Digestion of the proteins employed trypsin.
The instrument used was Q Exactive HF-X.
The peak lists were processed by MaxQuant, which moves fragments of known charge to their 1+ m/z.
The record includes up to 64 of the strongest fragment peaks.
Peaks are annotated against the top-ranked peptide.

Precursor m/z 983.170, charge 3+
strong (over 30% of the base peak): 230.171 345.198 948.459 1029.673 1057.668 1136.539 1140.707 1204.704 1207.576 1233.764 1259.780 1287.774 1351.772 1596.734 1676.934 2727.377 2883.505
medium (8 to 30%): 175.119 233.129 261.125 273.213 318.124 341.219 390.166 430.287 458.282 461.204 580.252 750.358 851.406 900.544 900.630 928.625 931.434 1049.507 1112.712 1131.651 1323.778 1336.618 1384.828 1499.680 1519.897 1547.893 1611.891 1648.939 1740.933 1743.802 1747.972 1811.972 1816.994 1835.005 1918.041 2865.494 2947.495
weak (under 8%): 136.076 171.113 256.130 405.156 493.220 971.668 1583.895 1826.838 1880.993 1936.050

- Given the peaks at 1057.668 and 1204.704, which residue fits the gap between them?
  The difference is 147.036, which corresponds to methionine (M) with oxidation, residue mass 147.035.

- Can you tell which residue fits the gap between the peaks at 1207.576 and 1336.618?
  The gap is 129.042, which matches glutamate (E), residue mass 129.043.

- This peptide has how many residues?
  It contains 22 residues.

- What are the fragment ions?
  948.459 → y9+
1287.774 → b7-CH4SO+
1140.707 → b6-CH4SO+
1057.668 → b5+
230.171 → tag ion
1676.934 → b10-CH4SO+
1596.734 → y15+
345.198 → b1+
1029.673 → a5+
1207.576 → y12+
1204.704 → b6+
1351.772 → b7+
1136.539 → y11+
928.625 → b4+
1323.778 → a7+
1547.893 → b9-CH4SO+
1747.972 → b11-CH4SO+
458.282 → b2+
175.119 → y1+
580.252 → y5+
1740.933 → b10+
1336.618 → y13+
1049.507 → y10+
750.358 → y7+
2947.495 → prec+
233.129 → internal PY-CO
390.166 → internal PYE
261.125 → internal PY
430.287 → a2+
1384.828 → b8-CH4SO+
851.406 → y8+
1835.005 → b12-CH4SO+
1499.680 → y14+
900.630 → a4+
1811.972 → b11+
1611.891 → b9+
461.204 → internal PYEA
931.434 → y9-NH3+
1743.802 → y16+
318.124 → y2-NH3+
1583.895 → a9+
405.156 → y3-NH3+
493.220 → y4+
256.130 → internal PTG
136.076 → imm. Y
1826.838 → y17-CH4SO+
1936.050 → b13-CH4SO+
171.113 → internal GI
1880.993 → b12-H2O+

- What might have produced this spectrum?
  {"[TMT6plex]-DILK[TMT6plex]EM[Oxidation]FPYEASTPTGISASC[Carbamidomethyl]R": "99%"}

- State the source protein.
  Lamina-associated polypeptide 2, isoforms beta/gamma (TMPO, P42167), residues 343 to 364.

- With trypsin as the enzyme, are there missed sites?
  1, on the C-terminal side of K4.

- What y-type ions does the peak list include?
  y1, y4, y5, y7, y8, y9, y10, y11, y12, y13, y14, y15 and y16.